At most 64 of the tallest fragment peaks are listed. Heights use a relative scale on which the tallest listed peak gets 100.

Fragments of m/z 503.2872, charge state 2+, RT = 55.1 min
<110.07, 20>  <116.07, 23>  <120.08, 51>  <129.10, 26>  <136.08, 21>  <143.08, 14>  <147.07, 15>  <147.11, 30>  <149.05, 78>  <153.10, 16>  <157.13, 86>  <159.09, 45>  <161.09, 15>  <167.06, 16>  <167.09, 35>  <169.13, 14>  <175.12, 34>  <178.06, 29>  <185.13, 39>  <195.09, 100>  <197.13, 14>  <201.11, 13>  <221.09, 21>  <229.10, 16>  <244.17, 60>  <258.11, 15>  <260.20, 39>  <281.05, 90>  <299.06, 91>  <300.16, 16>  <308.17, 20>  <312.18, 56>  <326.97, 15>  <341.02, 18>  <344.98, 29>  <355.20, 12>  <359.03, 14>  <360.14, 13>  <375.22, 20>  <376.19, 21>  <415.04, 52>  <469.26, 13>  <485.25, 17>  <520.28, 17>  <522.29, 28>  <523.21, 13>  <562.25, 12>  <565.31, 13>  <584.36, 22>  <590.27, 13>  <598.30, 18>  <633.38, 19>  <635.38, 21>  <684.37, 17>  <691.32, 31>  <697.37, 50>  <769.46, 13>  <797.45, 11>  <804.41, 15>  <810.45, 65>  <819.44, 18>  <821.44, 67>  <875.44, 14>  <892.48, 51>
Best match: LAGEIFDLK
Confidence in the match: 0.99
Modifications: none; Elemental formula: C47H76N10O14; Theoretical neutral mass: 1004.5542 Da; Precursor error: +5.6 ppm; Protein match: Mitochondrial inner membrane m-AAA protease component YTA12 (YTA12, P40341); Residues: 537-545; Taxon: Saccharomyces cerevisiae; Precursor neutral mass: 1004.560 Da; Residues the ladder does not order: G3-E4
Assigned peaks:
<110.07, 20> [n/a]  <116.07, 23> [n/a]  <120.08, 51> [immonium F]  <129.10, 26> [y1-H2O]  <136.08, 21> [n/a]  <143.08, 14> [n/a]  <147.07, 15> [n/a]  <147.11, 30> [y1]  <149.05, 78> [n/a]  <153.10, 16> [n/a]  <157.13, 86> [a2]  <159.09, 45> [n/a]  <161.09, 15> [n/a]  <167.06, 16> [n/a]  <167.09, 35> [n/a]  <169.13, 14> [n/a]  <175.12, 34> [n/a]  <178.06, 29> [n/a]  <185.13, 39> [b2]  <195.09, 100> [n/a]  <197.13, 14> [n/a]  <201.11, 13> [n/a]  <221.09, 21> [n/a]  <229.10, 16> [n/a]  <244.17, 60> [n/a]  <258.11, 15> [internal-AGE]  <260.20, 39> [y2]  <281.05, 90> [n/a]  <299.06, 91> [n/a]  <300.16, 16> [internal-GEI]  <308.17, 20> [n/a]  <312.18, 56> [n/a]  <326.97, 15> [n/a]  <341.02, 18> [n/a]  <344.98, 29> [n/a]  <355.20, 12> [n/a]  <359.03, 14> [n/a]  <360.14, 13> [n/a]  <375.22, 20> [y3]  <376.19, 21> [internal-IFD]  <415.04, 52> [n/a]  <469.26, 13> [n/a]  <485.25, 17> [n/a]  <520.28, 17> [n/a]  <522.29, 28> [y4]  <523.21, 13> [n/a]  <562.25, 12> [n/a]  <565.31, 13> [n/a]  <584.36, 22> [n/a]  <590.27, 13> [n/a]  <598.30, 18> [n/a]  <633.38, 19> [n/a]  <635.38, 21> [y5]  <684.37, 17> [n/a]  <691.32, 31> [n/a]  <697.37, 50> [n/a]  <769.46, 13> [n/a]  <797.45, 11> [n/a]  <804.41, 15> [y7-NH3]  <810.45, 65> [n/a]  <819.44, 18> [n/a]  <821.44, 67> [y7]  <875.44, 14> [n/a]  <892.48, 51> [y8]

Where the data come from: This one is from Saccharomyces cerevisiae. Experimental condition: material: mitochondria; genotype: wild type; method: Orbitrap Exploris 480, DDA positive mode. Protein digestion was performed with trypsin. Ion dissociation was performed by HCD.